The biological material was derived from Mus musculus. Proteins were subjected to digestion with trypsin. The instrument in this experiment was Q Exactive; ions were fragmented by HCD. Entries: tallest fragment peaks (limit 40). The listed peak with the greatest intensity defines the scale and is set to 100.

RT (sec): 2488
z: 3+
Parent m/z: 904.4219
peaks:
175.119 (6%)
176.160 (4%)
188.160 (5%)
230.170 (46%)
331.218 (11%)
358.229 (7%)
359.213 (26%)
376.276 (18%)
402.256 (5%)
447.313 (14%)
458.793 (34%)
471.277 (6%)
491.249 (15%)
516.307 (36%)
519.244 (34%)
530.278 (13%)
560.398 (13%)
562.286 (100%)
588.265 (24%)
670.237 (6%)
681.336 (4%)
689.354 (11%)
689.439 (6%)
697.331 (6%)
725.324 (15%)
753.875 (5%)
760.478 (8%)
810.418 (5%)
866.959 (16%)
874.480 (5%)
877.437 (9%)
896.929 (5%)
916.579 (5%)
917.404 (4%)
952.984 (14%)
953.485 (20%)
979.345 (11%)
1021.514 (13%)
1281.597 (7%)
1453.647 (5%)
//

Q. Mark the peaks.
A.
376.276	y(1)
447.313	y(2)
560.398	y(3)
689.439	y(4)
760.478	y(5)
916.579	y(6)
458.793	y(6) 2+
516.307	y(7) 2+
689.354	y(10) 2+
753.875	y(11) 2+
810.418	y(12) 2+
866.959	y(13) 2+
952.984	y(15) 2+
1021.514	y(16) 2+
359.213	b(1)
519.244	b(2)
670.237	b(3)
979.345	b(6)
331.218	a(1)
491.249	a(2)
230.170	cleaved tag
953.485	y(15) 2+ isotope

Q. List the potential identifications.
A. [TMT6plex]-EC[Carbamidomethyl]C[Trioxidation]HGDLLEC[Carbamidomethyl]ADDRAELAK[TMT6plex]
Certainty: fairly confident
Also possible: -

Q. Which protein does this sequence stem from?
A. Albumin (Alb, P07724), residues 268 to 286.